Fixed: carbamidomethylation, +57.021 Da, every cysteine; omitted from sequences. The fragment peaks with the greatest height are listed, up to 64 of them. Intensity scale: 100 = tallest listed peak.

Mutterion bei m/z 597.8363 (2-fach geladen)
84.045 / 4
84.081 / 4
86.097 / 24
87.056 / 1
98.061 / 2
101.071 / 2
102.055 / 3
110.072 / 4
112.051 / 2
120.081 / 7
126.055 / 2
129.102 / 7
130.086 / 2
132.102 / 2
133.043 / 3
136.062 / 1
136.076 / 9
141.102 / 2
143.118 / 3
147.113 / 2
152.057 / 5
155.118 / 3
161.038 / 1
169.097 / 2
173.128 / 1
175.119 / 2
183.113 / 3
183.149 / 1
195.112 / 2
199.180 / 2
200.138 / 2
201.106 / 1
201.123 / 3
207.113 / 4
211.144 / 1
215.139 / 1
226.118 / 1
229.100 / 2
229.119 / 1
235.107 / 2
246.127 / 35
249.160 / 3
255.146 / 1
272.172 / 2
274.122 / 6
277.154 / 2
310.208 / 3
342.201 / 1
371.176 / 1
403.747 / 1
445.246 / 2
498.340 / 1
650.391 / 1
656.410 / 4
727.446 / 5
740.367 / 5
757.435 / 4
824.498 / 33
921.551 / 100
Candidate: ICPIPPKNQK - likely
Precursor neutral mass: 1193.658 Da
Annotation: {"y1": 147.113, "y7": 824.498, "y8": 921.551, "b2": 274.122, "b3": 371.176, "y1-18": 129.102, "y1-17": 130.086, "a2": 246.127, "int PI-28": 183.149, "int PP": 195.112, "int PI": 211.144, "immonium Q-17": 84.045, "immonium K-17": 84.081, "immonium L/I": 86.097, "immonium N": 87.056, "immonium Q": 101.071, "immonium C(cam)": 133.043}

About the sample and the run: The analysed material came from Mus musculus. Experimental condition: strain: NOD; material: pancreatic islets. Digestion was done with trypsin. Spectra from timsTOF. Charge deconvolution was applied to those fragments whose charge was readable.